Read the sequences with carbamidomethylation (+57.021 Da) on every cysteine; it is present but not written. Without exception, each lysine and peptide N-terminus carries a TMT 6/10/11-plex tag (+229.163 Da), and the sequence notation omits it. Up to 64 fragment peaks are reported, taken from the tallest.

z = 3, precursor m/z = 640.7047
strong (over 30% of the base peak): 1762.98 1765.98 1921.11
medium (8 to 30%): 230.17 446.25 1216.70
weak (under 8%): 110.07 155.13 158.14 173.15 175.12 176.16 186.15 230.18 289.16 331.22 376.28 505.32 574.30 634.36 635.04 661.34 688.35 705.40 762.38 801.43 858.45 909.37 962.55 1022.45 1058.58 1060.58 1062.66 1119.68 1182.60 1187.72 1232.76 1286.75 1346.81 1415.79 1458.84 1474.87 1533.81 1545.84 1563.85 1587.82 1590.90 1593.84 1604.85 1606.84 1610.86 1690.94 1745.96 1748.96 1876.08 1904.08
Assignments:
tag ion 230.17
b1 331.22
y1 376.28
b2 446.25
y2 505.32
b3 574.30
y3 634.36
p-NH3³⁺ 635.04
b4 688.35
y4 705.40
b5 801.43
b6 858.45
y5 1062.66
y6 1119.68
y7 1232.76
b8 1286.75
y8 1346.81
b9 1415.79
y9 1474.87
Proposed peptide: TDQNLGKAEEK (0.99)
Molecular formula: C74[13C]12H145N18[15N]3O27
Mass error: -0.5 ppm
Bonds covered: 10 of 10
Species: Homo sapiens
Order not fixed by the main ion series: none

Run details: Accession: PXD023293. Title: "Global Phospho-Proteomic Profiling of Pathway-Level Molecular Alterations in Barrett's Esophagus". Source species: Homo sapiens. Experimental condition: material: esophageal biopsy; multiplexed: Barrett's esophagus, paired adjacent normal and non-Barrett's control biopsies. The digest was prepared with trypsin. Tandem mass spectra were obtained on Q Exactive HF-X. Where isotope peaks gave a fragment's charge, it was converted to its singly charged m/z.